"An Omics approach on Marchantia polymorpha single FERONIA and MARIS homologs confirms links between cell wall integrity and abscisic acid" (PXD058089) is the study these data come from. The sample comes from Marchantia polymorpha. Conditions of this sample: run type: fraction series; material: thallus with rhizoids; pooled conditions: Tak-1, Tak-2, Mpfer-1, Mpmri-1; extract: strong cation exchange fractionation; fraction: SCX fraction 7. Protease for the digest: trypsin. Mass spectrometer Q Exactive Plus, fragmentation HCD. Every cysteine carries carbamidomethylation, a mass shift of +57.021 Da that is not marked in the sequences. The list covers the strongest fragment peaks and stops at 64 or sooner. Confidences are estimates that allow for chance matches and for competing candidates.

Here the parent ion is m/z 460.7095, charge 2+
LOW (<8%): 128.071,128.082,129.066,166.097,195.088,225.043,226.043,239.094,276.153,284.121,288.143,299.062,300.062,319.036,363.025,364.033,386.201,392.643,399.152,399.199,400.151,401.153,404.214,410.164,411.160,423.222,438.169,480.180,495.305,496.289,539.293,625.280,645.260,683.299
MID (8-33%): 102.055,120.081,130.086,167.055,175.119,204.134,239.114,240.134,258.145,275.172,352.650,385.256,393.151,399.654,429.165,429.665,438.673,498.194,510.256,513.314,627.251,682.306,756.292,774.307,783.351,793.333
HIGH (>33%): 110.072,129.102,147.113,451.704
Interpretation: HTGN[Deamidated]SFEK - confident
Calculated monoisotopic mass: 919.4036 Da | Precursor error: +1.0 ppm | Bonds covered: 7 of 7 | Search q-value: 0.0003 | Organism: Marchantia polymorpha
Assigned peaks: 147.113 [y1], 276.153 [y2], 423.222 [y3], 510.256 [y4], 625.280 [y5], 682.306 [y6], 783.351 [y7], 239.114 [b2], 411.160 [b4], 498.194 [b5], 645.260 [b6], 774.307 [b7], 129.102 [y1-H2O], 130.086 [y1-NH3], 258.145 [y2-H2O], 393.151 [b4-H2O], 480.180 [b5-H2O], 627.251 [b6-H2O], 756.292 [b7-H2O], 451.704 [precursor-H2O^2], 102.055 [imm. E], 110.072 [imm. H], 120.081 [imm. F]